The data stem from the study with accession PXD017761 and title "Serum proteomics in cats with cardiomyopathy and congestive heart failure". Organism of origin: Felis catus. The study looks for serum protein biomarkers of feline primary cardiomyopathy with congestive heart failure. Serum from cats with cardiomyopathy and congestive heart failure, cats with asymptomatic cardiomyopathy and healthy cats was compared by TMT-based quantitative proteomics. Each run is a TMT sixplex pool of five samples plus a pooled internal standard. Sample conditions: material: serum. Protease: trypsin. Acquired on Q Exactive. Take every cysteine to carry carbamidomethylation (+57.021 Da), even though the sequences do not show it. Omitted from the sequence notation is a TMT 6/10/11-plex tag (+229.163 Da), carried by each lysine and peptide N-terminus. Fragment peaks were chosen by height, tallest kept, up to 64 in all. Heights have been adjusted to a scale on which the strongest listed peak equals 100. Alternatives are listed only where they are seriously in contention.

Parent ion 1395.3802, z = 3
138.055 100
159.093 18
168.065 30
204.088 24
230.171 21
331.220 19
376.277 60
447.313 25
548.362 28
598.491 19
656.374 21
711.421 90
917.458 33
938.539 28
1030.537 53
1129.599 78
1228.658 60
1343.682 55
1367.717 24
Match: TPEVTCLVVDLGPDDSDVQITWFVDNTQVYTAK (good, 90%)
Mods: only the fixed ones; Elemental formula: C181[13C]8H293N41[15N]2O61S; Precursor error: +2.6 ppm; Bonds covered: 13 of 32; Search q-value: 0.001; Observed mass: 4183.119 Da
Ions assigned: {"711.42": "y4", "1129.60": "b8", "376.28": "y1", "1228.66": "b9", "1343.68": "b10", "1030.54": "b7", "917.46": "b6", "938.54": "y6", "548.36": "y3", "447.31": "y2", "1367.72": "y10", "656.37": "b4", "230.17": "tag ion", "331.22": "b1", "159.09": "W immonium"}